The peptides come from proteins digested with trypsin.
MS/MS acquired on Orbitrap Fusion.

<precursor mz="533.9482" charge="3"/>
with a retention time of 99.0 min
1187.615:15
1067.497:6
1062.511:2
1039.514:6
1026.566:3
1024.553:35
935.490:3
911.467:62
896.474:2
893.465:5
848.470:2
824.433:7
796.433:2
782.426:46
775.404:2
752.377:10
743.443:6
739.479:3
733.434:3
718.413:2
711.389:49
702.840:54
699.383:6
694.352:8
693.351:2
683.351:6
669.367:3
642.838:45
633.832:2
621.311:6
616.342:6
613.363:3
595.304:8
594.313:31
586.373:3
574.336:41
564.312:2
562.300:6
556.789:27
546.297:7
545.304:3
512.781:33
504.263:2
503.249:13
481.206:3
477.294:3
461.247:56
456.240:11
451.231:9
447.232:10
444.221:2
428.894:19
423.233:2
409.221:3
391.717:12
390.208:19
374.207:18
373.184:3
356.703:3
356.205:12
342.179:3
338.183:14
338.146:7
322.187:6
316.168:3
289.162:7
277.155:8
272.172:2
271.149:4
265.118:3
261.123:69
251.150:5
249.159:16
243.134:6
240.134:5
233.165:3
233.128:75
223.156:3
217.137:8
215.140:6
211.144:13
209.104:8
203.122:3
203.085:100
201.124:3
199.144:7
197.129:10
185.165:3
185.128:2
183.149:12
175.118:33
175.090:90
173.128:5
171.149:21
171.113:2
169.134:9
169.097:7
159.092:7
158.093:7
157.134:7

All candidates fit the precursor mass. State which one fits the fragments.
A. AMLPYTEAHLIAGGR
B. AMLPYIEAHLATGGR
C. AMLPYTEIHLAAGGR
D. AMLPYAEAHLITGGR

B, namely AMLPYIEAHLATGGR. b and y ions matched to peaks: 11 for A, 18 for B, 10 for C and 11 for D.

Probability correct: 99%
Labelled peaks: int(LA-CO) = 157.13 | y1-NH3 = 158.09 | a2 = 175.09 | y1 = 175.12 | int(LP-CO) = 183.15 | int(LA) = 185.13 | b2 = 203.09 | int(AH) = 209.10 | int(LP) = 211.14 | int(IE-CO) = 215.14 | int(HL-CO) = 223.16 | int(PY-CO) = 233.13 | int(IE) = 243.13 | int(YI-CO) = 249.16 | int(HL) = 251.15 | int(PY) = 261.12 | y3-H2O = 271.15 | int(YI) = 277.16 | y3 = 289.16 | b3 = 316.17 | int(AHL) = 322.19 | int(EAH) = 338.15 | y4-NH3 = 373.18 | int(LPY) = 374.21 | y4 = 390.21 | y8²⁺ = 391.72 | int(HLAT) = 423.23 | y12³⁺ = 428.89 | y5-NH3 = 444.22 | y9-H2O²⁺ = 447.23 | int(IEAH) = 451.23 | y9²⁺ = 456.24 | y5 = 461.25 | int(PYIE) = 503.25 | y10-NH3²⁺ = 504.26 | y10²⁺ = 512.78 | y6 = 574.34 | y11²⁺ = 594.31 | y12-H2O²⁺ = 633.83 | y12²⁺ = 642.84 | y13²⁺ = 699.38 | y7 = 711.39 | y8 = 782.43 | y9-H2O = 893.47 | y9 = 911.47 | y10 = 1024.55 | y11 = 1187.62